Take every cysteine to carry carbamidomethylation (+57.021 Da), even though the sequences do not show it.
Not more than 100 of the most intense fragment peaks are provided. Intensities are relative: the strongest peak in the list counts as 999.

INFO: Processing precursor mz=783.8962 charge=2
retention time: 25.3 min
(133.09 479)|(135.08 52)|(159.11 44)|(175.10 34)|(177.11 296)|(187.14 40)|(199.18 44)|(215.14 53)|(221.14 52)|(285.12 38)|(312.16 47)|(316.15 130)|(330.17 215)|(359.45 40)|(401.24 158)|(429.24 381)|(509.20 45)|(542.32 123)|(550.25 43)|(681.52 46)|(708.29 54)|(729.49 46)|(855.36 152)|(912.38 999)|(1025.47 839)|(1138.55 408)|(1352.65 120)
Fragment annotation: 509.20 = y3 +CCR[Methyl]; 708.29 = y5 +QA; 855.36 = y6 +F; 912.38 = y7 +G; 1025.47 = y8 +I; 1138.55 = y9 +I; 1352.65 = y11 +DV; 215.14 = b2 +IT; 330.17 = b3 +D; 429.24 = b4 +V; 542.32 = b5 +I; 312.16 = b3-H2O; 187.14 = a2; 401.24 = a4; 316.15 = internal-TDV
Putative peptide: ITDVIIGFQACCR[Methyl]
Assignment confidence: 0.90
Elemental formula: C67H111N19O20S2
Theoretical neutral mass: 1565.7694 Da
Matched intensity: 76%
Observed mass: 1565.778 Da

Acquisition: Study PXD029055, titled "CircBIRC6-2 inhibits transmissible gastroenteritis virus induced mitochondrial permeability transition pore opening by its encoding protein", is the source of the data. The sample is from Sus scrofa domesticus. Sample details: strain: IPEC-J2; material: cells; genotype: overexpression of Flag-BIRC6-236aa; treatment: TGEV infection; dose: 1 MOI; time: 12 h after infection; extract: IgG control immunoprecipitate. The digestion used trypsin. These are HCD spectra acquired on Orbitrap Fusion Lumos.